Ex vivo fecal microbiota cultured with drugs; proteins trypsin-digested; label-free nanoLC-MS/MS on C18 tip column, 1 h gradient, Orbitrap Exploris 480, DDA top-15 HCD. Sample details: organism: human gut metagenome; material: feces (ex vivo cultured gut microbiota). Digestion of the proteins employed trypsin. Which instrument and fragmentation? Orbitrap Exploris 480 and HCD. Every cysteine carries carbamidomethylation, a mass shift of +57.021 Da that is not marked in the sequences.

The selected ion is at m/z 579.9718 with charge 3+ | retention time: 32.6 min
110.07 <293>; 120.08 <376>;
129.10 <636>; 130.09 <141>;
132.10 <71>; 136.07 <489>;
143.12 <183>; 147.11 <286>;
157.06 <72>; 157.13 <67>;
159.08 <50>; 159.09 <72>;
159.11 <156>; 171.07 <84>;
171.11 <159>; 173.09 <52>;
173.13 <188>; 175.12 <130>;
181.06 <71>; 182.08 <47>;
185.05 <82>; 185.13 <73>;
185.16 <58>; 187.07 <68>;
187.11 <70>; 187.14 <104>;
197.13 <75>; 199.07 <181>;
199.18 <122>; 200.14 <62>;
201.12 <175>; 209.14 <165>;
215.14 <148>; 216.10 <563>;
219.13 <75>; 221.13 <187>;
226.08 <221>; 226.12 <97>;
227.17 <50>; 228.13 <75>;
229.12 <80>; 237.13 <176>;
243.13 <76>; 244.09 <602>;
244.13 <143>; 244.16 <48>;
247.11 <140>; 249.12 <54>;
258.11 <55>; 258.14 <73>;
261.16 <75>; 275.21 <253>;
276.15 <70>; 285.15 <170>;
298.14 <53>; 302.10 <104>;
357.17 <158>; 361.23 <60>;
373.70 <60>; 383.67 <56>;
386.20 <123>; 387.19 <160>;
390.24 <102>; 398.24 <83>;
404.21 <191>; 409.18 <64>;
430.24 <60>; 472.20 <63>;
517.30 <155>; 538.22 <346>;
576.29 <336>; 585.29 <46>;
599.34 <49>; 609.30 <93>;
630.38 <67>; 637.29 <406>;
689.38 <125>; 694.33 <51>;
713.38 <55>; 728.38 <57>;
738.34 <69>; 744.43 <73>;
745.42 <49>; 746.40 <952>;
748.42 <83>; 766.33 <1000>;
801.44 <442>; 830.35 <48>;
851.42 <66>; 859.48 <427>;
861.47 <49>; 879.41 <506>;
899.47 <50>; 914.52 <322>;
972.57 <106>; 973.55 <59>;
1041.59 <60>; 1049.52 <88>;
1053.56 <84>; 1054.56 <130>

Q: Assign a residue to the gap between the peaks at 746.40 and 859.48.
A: Peak-to-peak difference 113.08; matches leucine or isoleucine (L/I), residue mass 113.08.

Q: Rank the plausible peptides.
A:
1. HVGDEVEILGLGEDKK: 99%

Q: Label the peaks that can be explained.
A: {"110.07": "immonium H", "129.10": "y1-H2O+", "130.09": "y1-NH3+", "147.11": "y1+", "187.11": "y3-NH3++", "209.14": "a2+", "228.13": "int. GLG", "237.13": "b2+", "275.21": "y2+", "302.10": "int. GDE", "357.17": "int. GLGE", "373.70": "y7++", "383.67": "b7++", "409.18": "b4+", "430.24": "y8++", "538.22": "b5+", "576.29": "y5+", "609.30": "a6+", "637.29": "b6+", "689.38": "y6+", "728.38": "y7-H2O+", "738.34": "a7+", "746.40": "y7+", "766.33": "b7+", "851.42": "a8+", "859.48": "y8+", "879.41": "b8+", "972.57": "y9+", "1049.52": "b10+"}